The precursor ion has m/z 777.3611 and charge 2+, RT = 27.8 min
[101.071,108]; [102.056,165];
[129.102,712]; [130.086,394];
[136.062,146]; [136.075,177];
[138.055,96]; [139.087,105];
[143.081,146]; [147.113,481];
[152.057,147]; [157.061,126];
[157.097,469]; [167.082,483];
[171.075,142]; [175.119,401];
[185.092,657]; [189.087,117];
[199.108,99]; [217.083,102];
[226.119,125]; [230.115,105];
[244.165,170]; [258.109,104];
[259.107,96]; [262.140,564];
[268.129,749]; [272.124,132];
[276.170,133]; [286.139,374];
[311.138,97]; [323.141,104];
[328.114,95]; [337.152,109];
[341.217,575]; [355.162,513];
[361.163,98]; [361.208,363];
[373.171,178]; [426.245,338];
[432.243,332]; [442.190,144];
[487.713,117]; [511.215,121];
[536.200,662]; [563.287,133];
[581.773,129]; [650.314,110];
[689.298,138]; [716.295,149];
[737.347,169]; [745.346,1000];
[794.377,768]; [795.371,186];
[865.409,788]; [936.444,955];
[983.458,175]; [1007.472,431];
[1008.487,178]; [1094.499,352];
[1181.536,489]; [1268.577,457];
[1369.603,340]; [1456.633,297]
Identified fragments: 129.102 is y_1-H2O, 130.086 is y_1-NH3, 143.081 is AA internal, 147.113 is y_1, 157.097 is a_2, 167.082 is b_2-H2O, 171.075 is ST-H2O internal, 185.092 is b_2, 189.087 is ST internal, 230.115 is SAA internal, 262.140 is y_2, 268.129 is b_3-H2O, 286.139 is b_3, 355.162 is b_4-H2O, 361.208 is y_3, 373.171 is b_4, 432.243 is y_4, 442.190 is b_5-H2O, 563.287 is y_5, 650.314 is y_6, 689.298 is b_8, 737.347 is y_7, 794.377 is y_8, 865.409 is y_9, 936.444 is y_10, 1007.472 is y_11, 1094.499 is y_12, 1181.536 is y_13, 1268.577 is y_14, 1369.603 is y_15, 1456.633 is y_16
Proposed peptides:
#1 PSTSSSAAAGSSMAVDK - 99%
Formula: C61H104N18O27S; Mass error: +2.4 ppm; Intensity explained: 65%; Backbone bonds with an ion: 16 of 16; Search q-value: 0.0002; Protein's organism: Drosophila melanogaster; Measured neutral mass: 1552.708 Da; Order not shown by the fragments: none

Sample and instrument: Biological source: Drosophila melanogaster. Enzyme: trypsin. For these measurements the instrument was Q Exactive and fragmentation was done by HCD.